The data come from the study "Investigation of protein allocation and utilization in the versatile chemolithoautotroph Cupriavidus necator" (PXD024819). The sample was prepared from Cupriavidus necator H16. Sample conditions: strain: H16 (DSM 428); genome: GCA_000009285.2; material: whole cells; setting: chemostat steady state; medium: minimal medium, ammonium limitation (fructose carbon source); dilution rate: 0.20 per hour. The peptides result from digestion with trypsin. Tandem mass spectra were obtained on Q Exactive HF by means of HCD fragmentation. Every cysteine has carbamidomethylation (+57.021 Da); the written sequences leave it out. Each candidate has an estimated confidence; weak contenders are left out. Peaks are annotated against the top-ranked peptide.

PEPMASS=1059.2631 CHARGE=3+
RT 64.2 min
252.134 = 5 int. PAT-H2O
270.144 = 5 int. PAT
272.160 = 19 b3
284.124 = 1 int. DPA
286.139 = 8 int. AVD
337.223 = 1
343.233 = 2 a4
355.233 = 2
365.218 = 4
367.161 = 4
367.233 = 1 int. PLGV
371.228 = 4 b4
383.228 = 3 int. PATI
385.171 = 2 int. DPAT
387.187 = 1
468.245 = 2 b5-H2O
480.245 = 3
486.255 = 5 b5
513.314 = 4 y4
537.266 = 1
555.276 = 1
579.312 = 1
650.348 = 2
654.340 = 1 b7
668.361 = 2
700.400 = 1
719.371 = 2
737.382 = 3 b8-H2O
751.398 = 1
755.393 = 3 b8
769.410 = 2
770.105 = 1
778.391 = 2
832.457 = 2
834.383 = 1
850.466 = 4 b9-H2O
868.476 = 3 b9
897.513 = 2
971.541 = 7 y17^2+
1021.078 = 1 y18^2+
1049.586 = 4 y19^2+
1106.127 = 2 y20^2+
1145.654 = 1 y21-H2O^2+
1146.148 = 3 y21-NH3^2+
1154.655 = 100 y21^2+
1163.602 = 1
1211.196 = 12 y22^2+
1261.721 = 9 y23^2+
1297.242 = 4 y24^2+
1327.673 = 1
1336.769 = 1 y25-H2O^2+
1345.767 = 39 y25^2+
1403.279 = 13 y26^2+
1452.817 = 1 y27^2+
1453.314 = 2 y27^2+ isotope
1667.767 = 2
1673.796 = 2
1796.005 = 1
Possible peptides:
1. SIAVDPATIPLGVPVFLSTTRPLSTEPIQR | 90%
Molecular formula: C144H239N37O43 | Mass error: +0.7 ppm | Intensity explained: 86% | Backbone bonds with an ion: 12 of 29 | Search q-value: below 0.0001 | From protein: peptidoglycan lytic exotransglycosylase (mltA, Q0K6I8) | Organism: Cupriavidus necator | Observed mass: 3174.767 Da